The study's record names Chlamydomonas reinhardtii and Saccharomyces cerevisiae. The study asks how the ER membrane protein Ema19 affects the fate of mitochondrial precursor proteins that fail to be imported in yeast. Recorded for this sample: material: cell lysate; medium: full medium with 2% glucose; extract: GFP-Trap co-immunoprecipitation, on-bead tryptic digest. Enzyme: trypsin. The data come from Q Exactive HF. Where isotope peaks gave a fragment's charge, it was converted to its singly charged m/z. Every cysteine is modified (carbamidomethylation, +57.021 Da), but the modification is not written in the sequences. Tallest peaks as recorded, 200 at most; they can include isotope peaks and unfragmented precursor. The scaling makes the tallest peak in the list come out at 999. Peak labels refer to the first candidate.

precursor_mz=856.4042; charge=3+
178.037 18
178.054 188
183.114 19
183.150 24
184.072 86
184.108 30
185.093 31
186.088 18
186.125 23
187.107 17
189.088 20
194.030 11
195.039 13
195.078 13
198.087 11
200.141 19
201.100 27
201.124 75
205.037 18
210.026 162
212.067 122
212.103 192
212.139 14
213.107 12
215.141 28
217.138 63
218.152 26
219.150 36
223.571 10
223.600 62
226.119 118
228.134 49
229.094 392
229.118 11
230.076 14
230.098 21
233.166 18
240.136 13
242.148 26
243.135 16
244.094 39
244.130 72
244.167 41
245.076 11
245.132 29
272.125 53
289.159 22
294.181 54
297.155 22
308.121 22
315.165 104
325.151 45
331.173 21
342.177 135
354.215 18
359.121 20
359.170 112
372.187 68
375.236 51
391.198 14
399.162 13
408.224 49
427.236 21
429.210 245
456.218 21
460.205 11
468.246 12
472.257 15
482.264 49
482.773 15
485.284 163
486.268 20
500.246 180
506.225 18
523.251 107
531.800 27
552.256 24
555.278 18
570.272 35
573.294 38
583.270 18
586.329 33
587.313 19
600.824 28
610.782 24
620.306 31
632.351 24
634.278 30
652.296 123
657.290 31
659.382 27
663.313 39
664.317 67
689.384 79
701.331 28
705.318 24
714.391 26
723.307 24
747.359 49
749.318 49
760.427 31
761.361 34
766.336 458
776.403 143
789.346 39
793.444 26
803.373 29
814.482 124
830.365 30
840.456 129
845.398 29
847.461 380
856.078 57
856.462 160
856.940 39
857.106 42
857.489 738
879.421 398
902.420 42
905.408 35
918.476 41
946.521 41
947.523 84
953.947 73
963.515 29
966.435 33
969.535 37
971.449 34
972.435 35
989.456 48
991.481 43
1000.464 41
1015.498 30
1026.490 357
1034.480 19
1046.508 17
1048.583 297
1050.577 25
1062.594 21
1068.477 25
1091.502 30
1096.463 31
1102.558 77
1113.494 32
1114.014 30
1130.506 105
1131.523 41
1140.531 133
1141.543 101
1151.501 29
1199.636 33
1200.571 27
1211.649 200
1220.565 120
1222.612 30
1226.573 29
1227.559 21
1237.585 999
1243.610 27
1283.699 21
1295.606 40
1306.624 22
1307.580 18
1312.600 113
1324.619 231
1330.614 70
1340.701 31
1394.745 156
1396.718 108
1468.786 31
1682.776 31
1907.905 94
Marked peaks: y10 at 1237.585 | y6 at 766.336 | y7 at 879.421 | b2 at 229.094 | y8 at 1026.490 | INNS internal at 429.210 | y11 at 1324.619 | PN internal at 212.103 | b3 at 342.177 | y9 at 1140.531 | y5 at 652.296 | b2-17 at 212.067 | y10-17 at 1220.565 | PNF internal at 359.170 | y4 at 523.251 | b10 at 1130.506 | y9 isotope at 1141.543 | LS internal at 201.124 | KD internal at 244.130 | b12 at 1330.614 | y2 at 294.181 | NI internal at 228.134 | y3 at 408.224 | b3-17 at 325.151 | NE internal at 244.094 | b6 at 657.290 | SP internal at 185.093 | PN-28 internal at 184.108 | y5-18 at 634.278 | b11-17 at 1226.573 | KD internal isotope at 245.132 | EL-28 internal at 215.141 | a2 at 201.100 | y10-17^2 at 610.782 | b5-18 at 552.256 | b2 isotope at 230.098 | b4 at 456.218 | NED internal at 359.121 | ST internal at 189.088 | LS-18 internal at 183.114 | NI-28 internal at 200.141 | y4-17 at 506.225 | y11-17 at 1307.580 | EL internal at 243.135 | PNFL internal at 472.257 | DN internal at 230.076 | y3-17 at 391.198 | PN internal isotope at 213.107 | DE internal at 245.076
Putative IDs:
- NNINNSTKDELSPNFLNEDNFK [0.99]
Mods: none; Theoretical neutral mass: 2566.1936 Da; Intensity explained: 43%; Cleavages seen: 15 of 21; From protein: Sphingoid long chain base kinase 4 (LCB4, Q12246); Location: 462-483; Measured neutral mass: 2566.191 Da; Order taken from the database: N5-S6, T7-E10, F21-K22